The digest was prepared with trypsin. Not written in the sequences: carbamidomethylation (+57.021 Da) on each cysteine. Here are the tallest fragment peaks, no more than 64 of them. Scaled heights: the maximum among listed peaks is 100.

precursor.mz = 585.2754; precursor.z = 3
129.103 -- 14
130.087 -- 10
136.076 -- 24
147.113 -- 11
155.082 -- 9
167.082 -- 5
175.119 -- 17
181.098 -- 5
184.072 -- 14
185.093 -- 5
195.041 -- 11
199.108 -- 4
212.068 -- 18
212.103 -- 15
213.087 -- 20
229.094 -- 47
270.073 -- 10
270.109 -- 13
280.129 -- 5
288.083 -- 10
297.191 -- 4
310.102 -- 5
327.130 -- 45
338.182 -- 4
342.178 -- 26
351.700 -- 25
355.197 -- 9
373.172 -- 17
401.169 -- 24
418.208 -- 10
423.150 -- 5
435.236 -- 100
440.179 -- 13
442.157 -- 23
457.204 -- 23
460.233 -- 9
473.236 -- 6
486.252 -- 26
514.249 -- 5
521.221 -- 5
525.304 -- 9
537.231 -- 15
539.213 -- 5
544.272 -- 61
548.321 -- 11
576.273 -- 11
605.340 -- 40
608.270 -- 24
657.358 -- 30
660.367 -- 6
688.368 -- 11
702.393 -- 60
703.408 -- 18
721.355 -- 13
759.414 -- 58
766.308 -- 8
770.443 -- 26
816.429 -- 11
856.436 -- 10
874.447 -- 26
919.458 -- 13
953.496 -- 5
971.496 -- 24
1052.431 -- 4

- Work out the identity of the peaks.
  [(136.076, "immonium Y"), (155.082, "int(GP)"), (175.119, "y1"), (185.093, "int(DP-CO)"), (212.068, "b2-NH3"), (212.103, "int(PN)"), (213.087, "int(DP)"), (229.094, "b2"), (270.109, "int(PN(deam)G)"), (327.130, "int(DPN)"), (338.182, "y2"), (342.178, "b3"), (351.700, "y6++"), (418.208, "y3-NH3"), (435.236, "y3"), (440.179, "b4-NH3"), (442.157, "int(DPND)"), (457.204, "b4"), (486.252, "y9++"), (537.231, "b5-NH3"), (539.213, "int(PNDPN(deam))"), (548.321, "y4"), (605.340, "y5"), (702.393, "y6"), (759.414, "y7"), (766.308, "b7-NH3"), (874.447, "y8"), (971.496, "y9"), (1052.431, "b10")]

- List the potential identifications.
  NNIDPNDPN(deam)GPGLPYR (almost certain)

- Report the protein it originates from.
  TonB-dependent receptor (EC547_05170, A0AB37UZX8, Helicobacter pylori), residues 511 to 526; it is shared, with other genes numbering 33.